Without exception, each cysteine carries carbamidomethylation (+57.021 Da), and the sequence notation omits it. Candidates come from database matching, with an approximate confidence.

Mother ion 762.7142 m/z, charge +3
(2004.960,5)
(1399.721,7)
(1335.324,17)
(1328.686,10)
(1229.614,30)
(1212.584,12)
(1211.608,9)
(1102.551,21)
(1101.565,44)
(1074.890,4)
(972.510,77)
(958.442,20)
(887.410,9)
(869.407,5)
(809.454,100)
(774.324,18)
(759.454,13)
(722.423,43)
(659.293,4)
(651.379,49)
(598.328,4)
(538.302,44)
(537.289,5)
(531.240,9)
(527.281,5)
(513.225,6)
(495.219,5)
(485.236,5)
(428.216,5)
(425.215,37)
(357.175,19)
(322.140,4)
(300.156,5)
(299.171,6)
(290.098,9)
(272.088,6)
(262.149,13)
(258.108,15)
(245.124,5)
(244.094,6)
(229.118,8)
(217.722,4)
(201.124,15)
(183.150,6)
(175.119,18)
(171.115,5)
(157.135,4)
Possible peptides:
  SSDAGLQDIAVQEYSALLYSR (99%)
Modified residues: none
Elemental formula: C99H156N26O36
Error: +1.4 ppm
Share of listed intensity explained: 87%
Cleavages seen: 16 of 20
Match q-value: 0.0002
Fragment ions:
171.12 internal GL
175.12 y1+
201.12 internal DI-CO
229.12 internal DI
244.09 internal QD
245.12 y2-NH3+
258.11 internal QE
262.15 y2+
272.09 b3-H2O+
290.10 b3+
299.17 internal GLQ
300.16 internal DIA
322.14 internal YSA
357.18 internal LQD
425.22 y3+
428.22 internal QDIA
513.23 b6-H2O+
531.24 b6+
538.30 y4+
651.38 y5+
659.29 b7+
722.42 y6+
774.32 b8+
809.45 y7+
869.41 b9-H2O+
887.41 b9+
958.44 b10+
972.51 y8+
1101.57 y9+
1211.61 y10-H2O+
1212.58 y10-NH3+
1229.61 y10+
1328.69 y11+
1399.72 y12+

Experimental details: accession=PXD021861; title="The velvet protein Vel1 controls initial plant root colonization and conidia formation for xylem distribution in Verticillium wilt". Organism(s): Verticillium dahliae JR2. Conditions of this sample: strain: JR2; material: mycelium; medium: potato dextrose medium; time: 72 h growth; extract: GFP-Trap affinity pull-down. The proteins underwent trypsin digestion. Instrument = Q Exactive HF. Peaks come from MaxQuant's processed lists, in which most multiply charged fragments are given as 1+.